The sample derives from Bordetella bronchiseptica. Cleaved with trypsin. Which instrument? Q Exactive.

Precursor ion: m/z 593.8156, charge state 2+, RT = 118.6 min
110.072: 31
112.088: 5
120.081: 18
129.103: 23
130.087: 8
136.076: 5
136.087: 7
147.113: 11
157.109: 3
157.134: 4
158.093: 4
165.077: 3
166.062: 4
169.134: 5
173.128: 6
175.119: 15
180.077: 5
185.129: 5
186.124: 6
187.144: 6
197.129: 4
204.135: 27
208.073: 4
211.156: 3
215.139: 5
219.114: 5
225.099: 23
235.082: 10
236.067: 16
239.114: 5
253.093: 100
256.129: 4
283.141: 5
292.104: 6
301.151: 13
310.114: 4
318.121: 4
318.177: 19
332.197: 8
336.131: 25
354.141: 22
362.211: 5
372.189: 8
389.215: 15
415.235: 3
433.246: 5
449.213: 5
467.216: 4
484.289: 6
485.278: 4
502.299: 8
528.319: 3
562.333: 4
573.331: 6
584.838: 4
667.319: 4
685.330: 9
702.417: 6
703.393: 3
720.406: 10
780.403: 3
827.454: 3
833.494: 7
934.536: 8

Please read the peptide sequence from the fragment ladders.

A precursor at m/z 593.8156 with charge 2+ means a neutral mass of 1185.617 Da.

y ions in order from the C-terminus, measured from water plus a proton (19.018):
y1 147.113: +128.095 = K
y2 204.135: +57.022 = G
y3 318.177: +114.042 = N
y4 389.215: +71.038 = A
y5 502.299: +113.084 = L/I
y6 573.331: +71.032 = A
y7 720.406: +147.075 = F
y8 833.494: +113.088 = L/I
y9 934.536: +101.042 = T
End of the y ladder to MH+: 252.09 = possibly D + H

For the b series, read from the N-terminus and start from a proton (1.007):
b2 253.093: +252.086 = possibly D + H
b3 354.141: +101.048 = T
b 685.330: +331.189 = a stretch that the mass alone does not identify

What the steps support is <gap 252.086>TLFALANGK; they leave the rest open. Any L could be I.

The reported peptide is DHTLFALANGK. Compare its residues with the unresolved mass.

DH weighs 252.086, for the gap of 252.086.
Peptide mass: 1185.614 Da (calculated).

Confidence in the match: very strong, 99%
Peak annotations:
imm H 110.072
imm F 120.081
y1-H2O+ 129.103
y1-NH3+ 130.087
y1+ 147.113
internal AL-CO 157.134
internal AL 185.129
y2-H2O+ 186.124
internal TL-CO 187.144
internal TL-H2O 197.129
y2+ 204.135
internal TL 215.139
internal FA 219.114
a2+ 225.099
b2-H2O+ 235.082
internal HT 239.114
b2+ 253.093
y3-NH3+ 301.151
y3+ 318.177
internal LFA 332.197
b3-H2O+ 336.131
b3+ 354.141
y4-NH3+ 372.189
y4+ 389.215
internal TLFA 433.246
b4-H2O+ 449.213
y5+ 502.299
y6+ 573.331
b6-H2O+ 667.319
b6+ 685.330
y7+ 720.406
b7-H2O+ 780.403
y8+ 833.494
y9+ 934.536